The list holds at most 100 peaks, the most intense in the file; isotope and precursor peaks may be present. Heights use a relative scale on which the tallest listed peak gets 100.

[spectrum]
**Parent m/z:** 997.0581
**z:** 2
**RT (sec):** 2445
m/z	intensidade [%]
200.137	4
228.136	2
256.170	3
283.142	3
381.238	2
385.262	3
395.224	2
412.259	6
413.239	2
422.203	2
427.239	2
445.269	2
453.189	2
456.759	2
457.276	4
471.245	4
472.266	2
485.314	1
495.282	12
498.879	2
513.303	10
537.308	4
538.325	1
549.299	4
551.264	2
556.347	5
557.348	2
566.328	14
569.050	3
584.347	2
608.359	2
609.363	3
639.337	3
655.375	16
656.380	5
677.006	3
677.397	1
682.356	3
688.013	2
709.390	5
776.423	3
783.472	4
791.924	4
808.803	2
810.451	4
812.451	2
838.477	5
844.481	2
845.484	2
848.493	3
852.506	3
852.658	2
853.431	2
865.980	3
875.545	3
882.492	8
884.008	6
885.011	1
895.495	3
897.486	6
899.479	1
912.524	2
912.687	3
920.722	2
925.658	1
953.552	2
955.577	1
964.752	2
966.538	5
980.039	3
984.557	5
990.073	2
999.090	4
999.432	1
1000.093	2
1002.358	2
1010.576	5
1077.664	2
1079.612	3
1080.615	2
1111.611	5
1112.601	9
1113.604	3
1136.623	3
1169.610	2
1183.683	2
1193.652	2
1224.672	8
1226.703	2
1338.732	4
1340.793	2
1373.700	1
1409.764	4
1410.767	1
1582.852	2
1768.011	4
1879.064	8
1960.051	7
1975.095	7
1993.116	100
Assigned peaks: y5 608.359, y6 709.390, y7 810.451, y8 897.486, y9 1010.576, y10 1111.611, y11 1224.672, y12 1338.732, y13 1409.764, y18 1879.064, b2 228.136, b4 412.259, b5 513.303, b6 584.347, b7 655.375, b9 882.492, b12 1183.683, b4-NH3 395.224, b6-H2O 566.328, b10-NH3 966.538, b11-NH3 1079.612, a2 200.137, a6 556.347, precursor 1993.116, a6 13C 557.348, b7 13C 656.380, b11-NH3 13C 1080.615, y13 13C 1410.767
Best hit: NIAITAANLTISTTINHPK
Conf.: 99%
Mods: none
Formula: C87H149N25O28
Calculated mass: 1992.1004 Da
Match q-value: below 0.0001
Protein match: SprB (sprB, A1E5U5)
Measured neutral mass: 1992.102 Da
Order taken from the database: A3-I4, I15-K19

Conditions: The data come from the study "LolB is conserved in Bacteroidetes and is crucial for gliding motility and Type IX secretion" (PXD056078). Organism of origin: Flavobacterium johnsoniae. Digestion of the proteins employed trypsin. Analysis was carried out on timsTOF Pro.